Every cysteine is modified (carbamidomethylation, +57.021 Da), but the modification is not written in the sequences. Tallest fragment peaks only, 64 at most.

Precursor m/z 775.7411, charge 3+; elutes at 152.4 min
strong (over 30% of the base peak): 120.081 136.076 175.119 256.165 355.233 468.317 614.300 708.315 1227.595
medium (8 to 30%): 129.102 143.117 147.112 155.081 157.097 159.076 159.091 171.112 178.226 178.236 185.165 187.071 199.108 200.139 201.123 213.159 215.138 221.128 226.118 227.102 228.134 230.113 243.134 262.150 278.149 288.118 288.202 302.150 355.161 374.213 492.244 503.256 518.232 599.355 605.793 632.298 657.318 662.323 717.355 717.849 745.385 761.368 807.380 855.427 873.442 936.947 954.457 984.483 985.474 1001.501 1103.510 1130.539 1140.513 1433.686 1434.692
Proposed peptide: [+43.0058]-IVVLMLTGEVPEQQLEEAQR, 90%
Mods: carbamylation on the N-terminus; Chemical formula: C100H169N27O34S; Calculated mass: 2324.2046 Da; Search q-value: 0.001; Protein's organism: Homo sapiens; Neutral mass: 2324.201 Da; Stretches of unproven order: L6-V10, A18-Q19
Identified fragments:
- a1, 129.102
- b1, 157.097
- internal-TG, 159.076
- y1, 175.119
- internal-VL-28, 185.165
- internal-GE, 187.071
- internal-PE-28, 199.108
- internal-VL, 213.159
- internal-LT, 215.138
- internal-PE, 227.102
- internal-LE, 243.134
- b2, 256.165
- internal-TGE, 288.118
- internal-PEQ, 355.161
- b3, 355.233
- y3, 374.213
- b4, 468.317
- y8-18^2+, 492.244
- y4, 503.256
- b5, 599.355
- y10-17^2+, 605.793
- y10^2+, 614.300
- y5, 632.298
- y6, 745.385
- y7-18, 855.427
- y7, 873.442
- y8, 1001.501
- y9, 1130.539
- y10, 1227.595

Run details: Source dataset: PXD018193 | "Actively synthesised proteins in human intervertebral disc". organism=Homo sapiens. Sample details: material: annulus fibrosus; treatment: ex vivo explant culture with heavy arginine and lysine in hypoxia (1% oxygen); time: 7 days; medium: arginine- and lysine-free alpha-MEM with 10% dialysed FBS, Arg6 and Lys4. Cleavage enzyme: trypsin. These are HCD spectra acquired on Orbitrap Fusion Lumos.